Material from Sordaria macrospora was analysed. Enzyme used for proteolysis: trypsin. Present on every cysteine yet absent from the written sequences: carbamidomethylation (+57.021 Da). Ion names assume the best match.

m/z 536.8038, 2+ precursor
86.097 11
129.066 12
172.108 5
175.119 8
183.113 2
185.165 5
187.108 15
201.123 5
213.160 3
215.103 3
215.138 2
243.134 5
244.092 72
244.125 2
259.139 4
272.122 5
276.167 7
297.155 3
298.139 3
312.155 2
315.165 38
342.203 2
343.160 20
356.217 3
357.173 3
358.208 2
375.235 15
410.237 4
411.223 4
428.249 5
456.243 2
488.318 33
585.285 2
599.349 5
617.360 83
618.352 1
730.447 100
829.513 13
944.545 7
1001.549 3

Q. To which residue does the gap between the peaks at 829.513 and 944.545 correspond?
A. Here the gap is 115.032, a match for aspartate (D) with its residue mass of 115.027.

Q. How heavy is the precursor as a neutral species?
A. In daltons, 1071.593, from (m/z − 1.00728) × 2.

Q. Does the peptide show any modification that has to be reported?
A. No reportable modification.

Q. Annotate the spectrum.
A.
175.119  y1 +R
276.167  y2 +T
375.235  y3 +V
488.318  y4 +I
617.360  y5 +E
730.447  y6 +I
829.513  y7 +V
944.545  y8 +D
129.066  b2 +AG
244.092  b3 +D
343.160  b4 +V
456.243  b5 +I
585.285  b6 +E
259.139  y2-NH3
358.208  y3-NH3
599.349  y5-H2O
315.165  a4
428.249  a5
183.113  internal VT-H2O
185.165  internal VI-CO
187.108  internal DV-CO
201.123  internal VT
213.160  internal VI
215.103  internal DV
215.138  internal IE-CO
243.134  internal IE
272.122  internal GDV
342.203  internal VIE
356.217  internal IEI
86.097  immonium L/I

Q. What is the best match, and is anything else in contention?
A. AGDVIEIVTR, probability 99%

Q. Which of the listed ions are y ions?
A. y1, y2, y3, y4, y5, y6, y7 and y8.

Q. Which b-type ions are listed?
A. b2, b3, b4, b5 and b6.

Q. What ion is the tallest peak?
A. m/z: 730.447 | Ion: y6 | Description: the last 6 residues (IEIVTR), charge 1+